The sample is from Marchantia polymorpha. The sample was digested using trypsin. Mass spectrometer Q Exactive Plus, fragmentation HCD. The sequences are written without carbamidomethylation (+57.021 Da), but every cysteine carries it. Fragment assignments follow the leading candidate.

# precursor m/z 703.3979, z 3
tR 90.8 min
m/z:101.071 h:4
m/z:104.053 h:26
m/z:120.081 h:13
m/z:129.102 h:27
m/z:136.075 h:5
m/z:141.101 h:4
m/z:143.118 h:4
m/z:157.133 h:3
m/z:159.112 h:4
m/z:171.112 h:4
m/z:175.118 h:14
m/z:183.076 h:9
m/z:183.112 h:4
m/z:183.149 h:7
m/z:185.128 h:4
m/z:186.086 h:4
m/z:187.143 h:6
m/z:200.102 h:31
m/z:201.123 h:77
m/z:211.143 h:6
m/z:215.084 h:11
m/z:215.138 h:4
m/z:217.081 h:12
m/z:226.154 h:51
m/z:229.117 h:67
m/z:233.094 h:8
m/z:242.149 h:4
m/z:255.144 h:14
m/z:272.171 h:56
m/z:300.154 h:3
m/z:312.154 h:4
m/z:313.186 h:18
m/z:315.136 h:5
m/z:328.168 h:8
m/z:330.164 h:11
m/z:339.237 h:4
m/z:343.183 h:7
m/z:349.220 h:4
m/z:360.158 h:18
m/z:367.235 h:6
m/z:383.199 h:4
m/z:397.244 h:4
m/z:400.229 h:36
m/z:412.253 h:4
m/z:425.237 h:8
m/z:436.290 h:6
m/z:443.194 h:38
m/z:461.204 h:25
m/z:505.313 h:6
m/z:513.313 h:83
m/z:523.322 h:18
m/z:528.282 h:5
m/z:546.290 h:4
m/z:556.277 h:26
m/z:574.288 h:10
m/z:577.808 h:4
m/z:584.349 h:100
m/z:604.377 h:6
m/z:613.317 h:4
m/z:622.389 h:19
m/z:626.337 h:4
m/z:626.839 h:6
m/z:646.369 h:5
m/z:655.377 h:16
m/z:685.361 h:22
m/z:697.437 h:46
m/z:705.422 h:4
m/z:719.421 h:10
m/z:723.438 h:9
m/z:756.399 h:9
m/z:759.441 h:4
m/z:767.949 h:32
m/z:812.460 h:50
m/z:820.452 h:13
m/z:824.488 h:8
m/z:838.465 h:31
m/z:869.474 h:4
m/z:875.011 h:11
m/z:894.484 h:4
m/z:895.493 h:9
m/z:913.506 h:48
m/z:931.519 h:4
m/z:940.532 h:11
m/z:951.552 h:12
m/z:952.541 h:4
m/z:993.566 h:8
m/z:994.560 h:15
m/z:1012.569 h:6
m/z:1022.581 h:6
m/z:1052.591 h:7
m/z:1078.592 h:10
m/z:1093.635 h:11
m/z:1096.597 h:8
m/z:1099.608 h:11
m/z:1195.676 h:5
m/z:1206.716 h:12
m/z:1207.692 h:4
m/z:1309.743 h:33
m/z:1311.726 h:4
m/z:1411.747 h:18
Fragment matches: 175.118 = y1; 272.171 = y2; 400.229 = y3; 513.313 = y4; 584.349 = y5; 697.437 = y6; 349.220 = y6++; 812.460 = y7; 913.506 = y8; 1012.569 = y9; 1099.608 = y10; 1309.743 = y12; 655.377 = y12++; 719.421 = y13++; 767.949 = y14++; 824.488 = y15++; 875.011 = y16++; 940.532 = y17++; 229.117 = b2; 360.158 = b3; 461.204 = b4; 574.288 = b5; 1096.597 = b10; 1195.676 = b11; 1411.747 = b13; 255.144 = y2-NH3; 383.199 = y3-NH3; 895.493 = y8-H2O; 994.560 = y9-H2O; 646.369 = y12-H2O++; 759.441 = y14-NH3++; 443.194 = b4-H2O; 556.277 = b5-H2O; 1078.592 = b10-H2O; 201.123 = a2; 546.290 = a5; 157.133 = internal LA-CO; 183.149 = internal LP-CO; 185.128 = internal LA; 187.143 = internal TL-CO; 211.143 = internal LP; 215.084 = internal MT-H2O; 215.138 = internal TL; 217.081 = internal TD; 226.154 = internal PK; 233.094 = internal MT; 242.149 = internal LQ; 300.154 = internal DLA; 312.154 = internal TDL-H2O; 313.186 = internal ALQ; 330.164 = internal TDL; 339.237 = internal LPK; 397.244 = internal PLSV; 436.290 = internal LPKP; 523.322 = internal PKPLS; 613.317 = internal PLSVTD; 622.389 = internal PKPLSV; 101.071 = immonium Q; 104.053 = immonium M
Best hit: DLMTLPKPLSVTDLALQPR
Confidence: 99%
Lower-ranked matches: none
PTMs: none | Chemical formula: C94H162N24O28S | Calculated mass: 2107.1711 Da | Mass error: +0.4 ppm | Explained intensity: 77% | Bonds covered: 16 of 18 | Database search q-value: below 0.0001 | Neutral mass: 2107.172 Da | Order taken from the database: D1-L2, P8-L9